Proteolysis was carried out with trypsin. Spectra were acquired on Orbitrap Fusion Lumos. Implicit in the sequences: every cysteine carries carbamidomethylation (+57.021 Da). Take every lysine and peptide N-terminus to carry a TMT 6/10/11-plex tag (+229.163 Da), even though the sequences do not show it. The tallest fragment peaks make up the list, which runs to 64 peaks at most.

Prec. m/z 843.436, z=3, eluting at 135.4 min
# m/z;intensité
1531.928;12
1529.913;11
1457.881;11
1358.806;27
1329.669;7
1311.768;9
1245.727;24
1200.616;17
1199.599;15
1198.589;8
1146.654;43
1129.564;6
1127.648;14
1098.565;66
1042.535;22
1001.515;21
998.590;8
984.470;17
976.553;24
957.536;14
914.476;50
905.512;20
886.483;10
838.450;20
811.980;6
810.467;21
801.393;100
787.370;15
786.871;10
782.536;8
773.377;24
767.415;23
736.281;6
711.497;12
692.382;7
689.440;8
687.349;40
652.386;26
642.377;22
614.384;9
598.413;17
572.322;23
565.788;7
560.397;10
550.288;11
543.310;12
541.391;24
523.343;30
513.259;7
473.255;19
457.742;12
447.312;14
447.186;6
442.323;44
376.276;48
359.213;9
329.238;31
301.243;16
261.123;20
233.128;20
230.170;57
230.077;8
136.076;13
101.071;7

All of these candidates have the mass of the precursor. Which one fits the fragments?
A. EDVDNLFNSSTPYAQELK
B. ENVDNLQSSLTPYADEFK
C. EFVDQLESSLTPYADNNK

Candidate B, ENVDNLQSSLTPYADEFK.

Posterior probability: 0.99
Assigned peaks:
* 376.276 = y1
* 523.343 = y2
* 652.386 = y3
* 767.415 = y4
* 838.450 = y5
* 1001.515 = y6
* 1098.565 = y7
* 359.213 = b1
* 473.255 = b2
* 572.322 = b3
* 687.349 = b4
* 801.393 = b5
* 914.476 = b6
* 1042.535 = b7
* 1129.564 = b8
* 1198.589 = b9-H2O
* 886.483 = a6
* 230.077 = internal DN
* 233.128 = internal PY-CO
* 261.123 = internal PY
* 447.186 = internal PYAD
* 101.071 = imm Q
* 136.076 = imm Y
* 230.170 = whole tag